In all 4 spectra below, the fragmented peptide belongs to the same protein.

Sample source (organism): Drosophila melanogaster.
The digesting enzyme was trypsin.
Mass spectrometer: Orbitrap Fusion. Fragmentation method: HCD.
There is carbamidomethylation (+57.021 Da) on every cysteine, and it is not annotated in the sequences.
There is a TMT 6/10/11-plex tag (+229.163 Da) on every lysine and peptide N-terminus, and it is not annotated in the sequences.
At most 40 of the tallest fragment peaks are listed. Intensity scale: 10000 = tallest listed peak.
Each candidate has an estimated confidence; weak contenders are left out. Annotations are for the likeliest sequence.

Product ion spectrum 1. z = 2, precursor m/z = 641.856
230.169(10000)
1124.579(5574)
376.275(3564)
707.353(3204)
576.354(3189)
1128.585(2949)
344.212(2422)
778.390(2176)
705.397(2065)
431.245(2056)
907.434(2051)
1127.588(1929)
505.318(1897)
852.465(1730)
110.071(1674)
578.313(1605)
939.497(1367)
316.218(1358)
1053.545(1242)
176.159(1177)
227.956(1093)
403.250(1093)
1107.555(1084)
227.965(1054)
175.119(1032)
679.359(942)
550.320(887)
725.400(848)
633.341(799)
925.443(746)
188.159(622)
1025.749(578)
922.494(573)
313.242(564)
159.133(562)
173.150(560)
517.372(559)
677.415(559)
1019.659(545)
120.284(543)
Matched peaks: 376.275 -> y1, 505.318 -> y2, 576.354 -> y3, 705.397 -> y4, 852.465 -> y5, 939.497 -> y6, 344.212 -> b1, 431.245 -> b2, 578.313 -> b3, 707.353 -> b4, 778.390 -> b5, 907.434 -> b6, 316.218 -> a1, 403.250 -> a2, 550.320 -> a3, 679.359 -> a4, 633.341 -> p-NH3^2, 230.169 -> whole tag
Best candidate: NSFEAEK [very strong]

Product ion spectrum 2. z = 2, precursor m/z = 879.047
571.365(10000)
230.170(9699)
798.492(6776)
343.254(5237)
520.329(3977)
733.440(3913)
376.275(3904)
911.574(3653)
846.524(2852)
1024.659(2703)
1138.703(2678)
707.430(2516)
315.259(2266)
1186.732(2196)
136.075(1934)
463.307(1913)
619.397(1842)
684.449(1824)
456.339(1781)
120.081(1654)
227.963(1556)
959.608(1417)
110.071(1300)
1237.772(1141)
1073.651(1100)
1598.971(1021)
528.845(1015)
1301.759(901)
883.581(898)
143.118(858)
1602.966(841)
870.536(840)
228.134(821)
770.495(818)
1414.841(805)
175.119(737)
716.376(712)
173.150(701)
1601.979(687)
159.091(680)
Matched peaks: 376.275 -> y1, 463.307 -> y2, 520.329 -> y3, 619.397 -> y4, 733.440 -> y5, 846.524 -> y6, 959.608 -> y7, 1073.651 -> y8, 1186.732 -> y9, 1301.759 -> y10, 1414.841 -> y11, 343.254 -> b1, 456.339 -> b2, 571.365 -> b3, 684.449 -> b4, 798.492 -> b5, 911.574 -> b6, 1024.659 -> b7, 1138.703 -> b8, 1237.772 -> b9, 315.259 -> a1, 770.495 -> a5, 883.581 -> a6, 870.536 -> p-NH3^2, 228.134 -> int. LN, 230.170 -> whole tag
Best candidate: LLDLNLINVGSK [very strong]

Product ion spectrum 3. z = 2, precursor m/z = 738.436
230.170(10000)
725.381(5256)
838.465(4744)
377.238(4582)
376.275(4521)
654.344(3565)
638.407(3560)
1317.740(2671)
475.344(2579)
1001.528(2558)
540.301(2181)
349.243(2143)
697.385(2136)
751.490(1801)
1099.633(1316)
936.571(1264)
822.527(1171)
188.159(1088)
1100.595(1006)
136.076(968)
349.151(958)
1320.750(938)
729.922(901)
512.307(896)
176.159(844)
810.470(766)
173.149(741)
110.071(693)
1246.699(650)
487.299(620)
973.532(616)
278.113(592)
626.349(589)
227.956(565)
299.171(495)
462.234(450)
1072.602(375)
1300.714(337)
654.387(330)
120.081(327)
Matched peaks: 376.275 -> y1, 475.344 -> y2, 638.407 -> y3, 751.490 -> y4, 822.527 -> y5, 936.571 -> y6, 1099.633 -> y7, 377.238 -> b1, 540.301 -> b2, 654.344 -> b3, 725.381 -> b4, 838.465 -> b5, 1001.528 -> b6, 1100.595 -> b7, 349.243 -> a1, 512.307 -> a2, 626.349 -> a3, 697.385 -> a4, 810.470 -> a5, 973.532 -> a6, 1072.602 -> a7, 729.922 -> p-NH3^2, 278.113 -> int. YN, 299.171 -> int. NAL, 349.151 -> int. YNA, 462.234 -> int. YNAL, 120.081 -> immonium F, 136.076 -> immonium Y, 230.170 -> whole tag
Best candidate: FYNALYVK [very strong]

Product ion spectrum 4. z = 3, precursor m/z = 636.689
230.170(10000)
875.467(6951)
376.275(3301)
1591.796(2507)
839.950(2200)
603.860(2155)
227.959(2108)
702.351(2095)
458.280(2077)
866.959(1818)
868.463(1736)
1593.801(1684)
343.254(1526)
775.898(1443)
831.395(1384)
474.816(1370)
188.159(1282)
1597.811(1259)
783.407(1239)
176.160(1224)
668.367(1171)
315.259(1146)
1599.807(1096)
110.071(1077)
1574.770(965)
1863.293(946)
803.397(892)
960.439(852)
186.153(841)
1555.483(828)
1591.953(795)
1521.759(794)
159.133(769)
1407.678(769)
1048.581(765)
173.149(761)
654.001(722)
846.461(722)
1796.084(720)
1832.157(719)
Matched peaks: 376.275 -> y1, 474.816 -> y4^2, 603.860 -> y6^2, 783.407 -> y9^2, 343.254 -> b1, 458.280 -> b2, 702.351 -> b4, 831.395 -> b5, 960.439 -> b6, 315.259 -> a1, 803.397 -> a5, 230.170 -> whole tag
Best candidate: IDEDEESQKK [very strong]

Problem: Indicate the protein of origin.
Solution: Nucleolar complex protein 1 (Noc1, Q9VTE6).

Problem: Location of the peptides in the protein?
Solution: IDEDEESQKK (230-239), NSFEAEK (270-276), FYNALYVK (603-610), LLDLNLINVGSK (611-622).

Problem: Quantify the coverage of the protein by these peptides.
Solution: 3% of the sequence (37 out of 1174 residues).